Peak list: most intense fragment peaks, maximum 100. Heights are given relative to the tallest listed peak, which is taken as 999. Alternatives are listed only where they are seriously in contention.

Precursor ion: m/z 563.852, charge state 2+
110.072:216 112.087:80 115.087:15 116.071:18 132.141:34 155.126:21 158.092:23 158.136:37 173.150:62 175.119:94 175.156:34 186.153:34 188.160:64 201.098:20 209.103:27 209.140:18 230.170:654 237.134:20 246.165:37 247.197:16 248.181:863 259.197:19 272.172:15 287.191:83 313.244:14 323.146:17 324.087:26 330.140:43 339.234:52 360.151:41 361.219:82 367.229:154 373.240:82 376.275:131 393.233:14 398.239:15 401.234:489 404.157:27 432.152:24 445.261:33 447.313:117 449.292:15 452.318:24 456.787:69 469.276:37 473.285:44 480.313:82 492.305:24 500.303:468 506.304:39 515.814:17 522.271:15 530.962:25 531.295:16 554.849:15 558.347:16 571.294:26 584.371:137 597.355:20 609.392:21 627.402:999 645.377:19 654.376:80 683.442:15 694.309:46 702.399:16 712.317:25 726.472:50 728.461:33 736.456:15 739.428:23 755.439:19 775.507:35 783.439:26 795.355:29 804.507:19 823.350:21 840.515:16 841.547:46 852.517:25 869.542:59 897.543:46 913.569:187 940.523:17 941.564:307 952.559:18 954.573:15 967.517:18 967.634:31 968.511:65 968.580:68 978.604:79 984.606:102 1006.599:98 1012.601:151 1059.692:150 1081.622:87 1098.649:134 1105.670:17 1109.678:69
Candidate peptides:
1. [+229.1629]-GNVPGPK[+229.1629] - high
Modified residues: a TMT 6/10/11-plex tag on the N-terminus and a TMT 6/10/11-plex tag on K7
Explained intensity: 38%
Cleavages seen: 6 of 6
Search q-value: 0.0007
Stretches of unproven order: none
Annotation: 376.275 (y1) | 627.402 (y4) | 726.472 (y5) | 840.515 (y6) | 287.191 (b1) | 401.234 (b2) | 500.303 (b3) | 597.355 (b4) | 654.376 (b5) | 609.392 (y4-H2O) | 259.197 (a1) | 373.240 (a2) | 554.849 (prec-H2O^2) | 230.170 (whole tag)

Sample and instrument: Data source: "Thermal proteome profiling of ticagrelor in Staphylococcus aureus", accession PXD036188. Source species: Staphylococcus aureus. Cells or lysate treated with ticagrelor doses, heated across a temperature range; soluble protein collected, processed by modified SP3, trypsin-digested, TMT-labelled, analysed by shotgun LC-MS/MS on a Q Exactive Orbitrap. The sample was digested using trypsin. Which instrument? Q Exactive.